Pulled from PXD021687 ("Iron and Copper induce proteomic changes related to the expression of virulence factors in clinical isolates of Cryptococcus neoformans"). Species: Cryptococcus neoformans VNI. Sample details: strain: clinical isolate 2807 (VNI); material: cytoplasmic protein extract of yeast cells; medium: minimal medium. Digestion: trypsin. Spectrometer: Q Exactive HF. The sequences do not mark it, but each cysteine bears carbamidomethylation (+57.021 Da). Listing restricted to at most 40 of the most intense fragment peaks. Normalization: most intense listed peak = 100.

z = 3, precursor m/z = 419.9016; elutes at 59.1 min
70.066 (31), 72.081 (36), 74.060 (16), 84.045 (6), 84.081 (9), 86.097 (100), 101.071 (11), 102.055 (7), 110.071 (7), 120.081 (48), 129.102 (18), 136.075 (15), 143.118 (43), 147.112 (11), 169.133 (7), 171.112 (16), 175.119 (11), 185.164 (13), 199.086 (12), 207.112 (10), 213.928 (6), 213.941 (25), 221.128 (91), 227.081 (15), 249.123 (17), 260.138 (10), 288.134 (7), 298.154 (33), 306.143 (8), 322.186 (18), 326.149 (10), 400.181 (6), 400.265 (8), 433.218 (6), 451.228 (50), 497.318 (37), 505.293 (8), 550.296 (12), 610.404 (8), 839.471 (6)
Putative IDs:
1) TFGIGGDLPPKR	near certain, 99%
Modifications: none
Calculated monoisotopic mass: 1256.6877 Da
Explained intensity: 57%
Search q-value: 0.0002
Protein: 60S ribosomal protein L8 (CNAG_05555, J9VX05)
Precursor neutral mass: 1256.683 Da
Order taken from the database: T1-F2, G5-D7, P10-K11
What each peak is: {"imm P": 70.066, "a1": 74.060, "imm K-17": 84.081, "imm L/I": 86.097, "imm F": 120.081, "int GI-28": 143.118, "int GI": 171.112, "y1": 175.119, "a2": 221.128, "b2": 249.123, "b3-18": 288.134, "b3": 306.143, "y3": 400.265, "y4": 497.318, "y10^2": 505.293, "y5": 610.404, "y8": 839.471}